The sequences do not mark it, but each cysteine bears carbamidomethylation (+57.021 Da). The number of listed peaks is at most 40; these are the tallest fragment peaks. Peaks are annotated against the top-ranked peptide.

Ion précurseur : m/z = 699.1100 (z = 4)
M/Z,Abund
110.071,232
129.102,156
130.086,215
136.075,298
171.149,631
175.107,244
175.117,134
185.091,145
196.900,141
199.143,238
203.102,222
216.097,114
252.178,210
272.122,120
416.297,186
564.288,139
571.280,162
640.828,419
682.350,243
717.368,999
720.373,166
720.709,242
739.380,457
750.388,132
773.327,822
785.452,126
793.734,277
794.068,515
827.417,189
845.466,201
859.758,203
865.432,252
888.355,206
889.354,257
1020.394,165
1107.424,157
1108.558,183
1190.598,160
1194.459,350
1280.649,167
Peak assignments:
175.117 y1
717.368 y6
845.466 y7
1280.649 y12
640.828 y12^2
720.373 y20^3
1108.558 y21^2
739.380 y21^3
793.734 y22^3
827.417 y23^3
865.432 y24^3
199.143 b2
171.149 a2
216.097 internal-NT
564.288 internal-PGSGHK
110.071 immonium H
136.075 immonium Y
720.709 y20^3 M+1
794.068 y22^3 M+1
First choice: VVNTYGPQTRPEGIPGSGHKPNSMLR picked at isotope +1
P(correct): 90%
PTMs: none
Molecular formula: C120H194N38O37S
Theoretical neutral mass: 2791.4188 Da
Matched intensity: 56%
Bond coverage: 9 of 25
Protein's organism: Homo sapiens
Precursor neutral mass: 2792.411 Da (M+1 peak)
Residues whose order the peaks leave open: P7-I14, P15-H19, P21-L25

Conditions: Source organism: Homo sapiens. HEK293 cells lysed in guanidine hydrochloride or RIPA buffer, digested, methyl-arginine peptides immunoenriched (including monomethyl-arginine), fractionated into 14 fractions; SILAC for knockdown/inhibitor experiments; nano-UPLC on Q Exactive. Sample conditions: strain: HEK293; material: cells; extract: total proteome; method: SILAC labelling; fraction: 13. Proteolytic enzyme: trypsin. For these spectra the fragmentation method was HCD.